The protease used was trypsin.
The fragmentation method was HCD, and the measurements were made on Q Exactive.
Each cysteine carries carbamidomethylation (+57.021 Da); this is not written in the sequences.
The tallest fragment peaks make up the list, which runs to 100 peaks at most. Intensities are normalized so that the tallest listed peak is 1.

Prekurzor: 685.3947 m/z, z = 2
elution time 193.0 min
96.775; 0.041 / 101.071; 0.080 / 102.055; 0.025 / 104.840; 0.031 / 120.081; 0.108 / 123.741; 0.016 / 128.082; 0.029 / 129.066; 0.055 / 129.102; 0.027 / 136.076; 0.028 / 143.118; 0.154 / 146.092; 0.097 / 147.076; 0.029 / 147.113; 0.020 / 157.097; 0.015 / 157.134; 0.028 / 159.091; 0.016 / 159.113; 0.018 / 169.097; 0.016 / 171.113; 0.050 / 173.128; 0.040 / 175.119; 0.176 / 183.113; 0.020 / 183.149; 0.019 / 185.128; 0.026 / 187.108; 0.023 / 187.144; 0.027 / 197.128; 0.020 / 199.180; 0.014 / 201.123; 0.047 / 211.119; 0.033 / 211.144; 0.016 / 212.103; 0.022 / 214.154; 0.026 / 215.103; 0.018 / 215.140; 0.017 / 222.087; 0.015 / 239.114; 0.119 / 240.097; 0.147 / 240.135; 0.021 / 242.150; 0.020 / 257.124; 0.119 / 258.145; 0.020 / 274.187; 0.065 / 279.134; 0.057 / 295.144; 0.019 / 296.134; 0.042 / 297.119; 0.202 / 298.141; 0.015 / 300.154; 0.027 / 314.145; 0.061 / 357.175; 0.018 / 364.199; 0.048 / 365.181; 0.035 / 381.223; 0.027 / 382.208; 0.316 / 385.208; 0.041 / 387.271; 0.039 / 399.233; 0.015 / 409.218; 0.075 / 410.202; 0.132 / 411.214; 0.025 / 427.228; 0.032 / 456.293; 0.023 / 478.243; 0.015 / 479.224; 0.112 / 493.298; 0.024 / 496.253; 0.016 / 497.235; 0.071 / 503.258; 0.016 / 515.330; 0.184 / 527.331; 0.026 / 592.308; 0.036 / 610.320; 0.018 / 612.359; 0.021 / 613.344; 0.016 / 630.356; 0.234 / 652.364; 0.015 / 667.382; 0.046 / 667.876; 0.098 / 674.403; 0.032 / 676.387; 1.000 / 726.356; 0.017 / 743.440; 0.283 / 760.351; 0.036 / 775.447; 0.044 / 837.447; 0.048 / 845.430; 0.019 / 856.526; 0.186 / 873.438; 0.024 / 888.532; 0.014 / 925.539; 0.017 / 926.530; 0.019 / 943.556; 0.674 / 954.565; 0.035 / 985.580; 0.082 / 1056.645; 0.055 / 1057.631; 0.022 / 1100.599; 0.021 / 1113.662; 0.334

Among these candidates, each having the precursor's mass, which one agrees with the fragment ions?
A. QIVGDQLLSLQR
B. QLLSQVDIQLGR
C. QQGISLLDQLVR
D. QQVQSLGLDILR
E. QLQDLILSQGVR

C, which is QQGISLLDQLVR. The matched b and y ions number 2 for A, 2 for B, 13 for C, 3 for D and 3 for E.

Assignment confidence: 99%
Matched peaks: 676.387 [precursor-H2O²⁺], 943.556 [y8], 1113.662 [y10], 743.440 [y6], 630.356 [y5], 297.119 [b3-NH3], 856.526 [y7], 515.330 [y4], 175.119 [y1], 143.118 [int(GI-CO)], 240.097 [b2-NH3], 410.202 [b4-NH3], 257.124 [b2], 239.114 [b2-H2O], 101.071 [a1], 409.218 [b4-H2O], 497.235 [b5-NH3], 274.187 [y2], 314.145 [b3], 1056.645 [y9], 171.113 [int(GI)], 837.447 [b8-H2O], 201.123 [int(IS)], 296.134 [b3-H2O], 173.128 [int(IS-CO)], 387.271 [y3], 427.228 [b4], 214.154 [int(QL-CO)], 612.359 [y11-H2O²⁺], 240.135 [int(GIS-H2O)], 258.145 [int(GIS)], 183.113 [int(IS-H2O)], 242.150 [int(QL)], 926.530 [y8-NH3], 610.320 [b6-NH3], 357.175 [int(LDQ)], 925.539 [y8-H2O], 496.253 [b5-H2O], 399.233 [a4]